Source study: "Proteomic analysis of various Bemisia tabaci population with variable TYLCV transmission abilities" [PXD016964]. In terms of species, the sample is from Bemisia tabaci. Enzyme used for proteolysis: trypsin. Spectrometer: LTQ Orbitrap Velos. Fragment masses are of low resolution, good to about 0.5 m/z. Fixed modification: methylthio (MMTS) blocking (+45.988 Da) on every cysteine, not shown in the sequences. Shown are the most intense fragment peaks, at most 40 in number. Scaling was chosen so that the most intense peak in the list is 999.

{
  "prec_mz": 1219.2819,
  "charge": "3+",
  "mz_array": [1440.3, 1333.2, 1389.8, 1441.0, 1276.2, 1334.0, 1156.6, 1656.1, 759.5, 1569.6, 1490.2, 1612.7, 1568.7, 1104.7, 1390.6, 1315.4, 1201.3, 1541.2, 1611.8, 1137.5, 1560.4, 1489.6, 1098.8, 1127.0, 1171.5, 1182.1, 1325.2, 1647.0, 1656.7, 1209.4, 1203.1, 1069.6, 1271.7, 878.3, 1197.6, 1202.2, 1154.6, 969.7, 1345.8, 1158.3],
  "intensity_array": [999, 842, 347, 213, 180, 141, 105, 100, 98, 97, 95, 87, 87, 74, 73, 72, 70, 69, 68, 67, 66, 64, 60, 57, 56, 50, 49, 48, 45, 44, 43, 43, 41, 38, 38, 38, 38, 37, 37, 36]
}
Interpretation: VFVSSGTVTINEDSSVQVLAEEAHPVENLDLSAAK 90%
Modifications: none; Chemical formula: C158H255N41O58; Calculated mass: 3654.8265 Da; Mass error: -0.7 ppm; Backbone bonds with an ion: 10 of 34; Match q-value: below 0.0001; Source protein: F-ATPase delta subunit (BEMITA_LOCUS11406, A0A9P0AJM8); Position in protein: 91-125; Neutral mass: 3654.824 Da; Stretches of unproven order: V1-V3, G6-T7, E12-A23, P25-K35
Ion assignments: b8-H2O = 759.5, b9 = 878.3, y11 = 1156.6, b23++ = 1182.1, y24++ = 1276.2, y25++ = 1333.2, y26++ = 1389.8, y27++ = 1440.3, y28++ = 1490.2, y30++ = 1568.7, y31++ = 1612.7, y32-H2O++ = 1647.0, y32++ = 1656.1